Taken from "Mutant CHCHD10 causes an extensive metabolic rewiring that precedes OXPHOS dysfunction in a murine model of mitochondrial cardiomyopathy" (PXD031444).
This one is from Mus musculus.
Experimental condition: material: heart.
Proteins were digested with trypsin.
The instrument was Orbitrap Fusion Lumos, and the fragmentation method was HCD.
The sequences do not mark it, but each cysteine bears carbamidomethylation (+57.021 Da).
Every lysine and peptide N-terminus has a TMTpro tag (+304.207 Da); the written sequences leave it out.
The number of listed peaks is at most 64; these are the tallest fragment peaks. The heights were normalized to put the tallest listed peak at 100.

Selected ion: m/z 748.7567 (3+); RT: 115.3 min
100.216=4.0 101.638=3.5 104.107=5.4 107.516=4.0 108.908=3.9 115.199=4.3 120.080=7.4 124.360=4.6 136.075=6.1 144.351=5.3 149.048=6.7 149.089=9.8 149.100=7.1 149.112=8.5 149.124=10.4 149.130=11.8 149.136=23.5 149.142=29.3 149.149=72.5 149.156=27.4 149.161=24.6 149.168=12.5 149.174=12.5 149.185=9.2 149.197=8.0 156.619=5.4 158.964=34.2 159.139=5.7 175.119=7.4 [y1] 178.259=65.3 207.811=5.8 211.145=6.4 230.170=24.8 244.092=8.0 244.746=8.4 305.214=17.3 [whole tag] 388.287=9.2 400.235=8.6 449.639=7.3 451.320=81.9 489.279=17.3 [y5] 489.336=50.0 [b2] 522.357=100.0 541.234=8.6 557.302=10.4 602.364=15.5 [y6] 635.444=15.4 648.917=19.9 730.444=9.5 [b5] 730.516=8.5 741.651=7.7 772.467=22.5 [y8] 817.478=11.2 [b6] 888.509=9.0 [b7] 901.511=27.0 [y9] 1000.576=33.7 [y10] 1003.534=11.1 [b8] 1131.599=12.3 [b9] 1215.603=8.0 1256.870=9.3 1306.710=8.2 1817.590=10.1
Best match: LAPSGSADQLVEGLLGGLSR
Match probability: 99%
Not ruled out: none close
Calculated mass: 2243.2446 Da
Backbone bonds with an ion: 12 of 19
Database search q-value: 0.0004
Protein: GPI alpha-1,6-mannosyltransferase 2 (Pigv, Q7TPN3)
Position in protein: 46-65
Taxon: Mus musculus
Measured neutral mass: 2243.248 Da
Residues the ladder does not order: L1-A2, P3-G5, G13-L14, G16-S19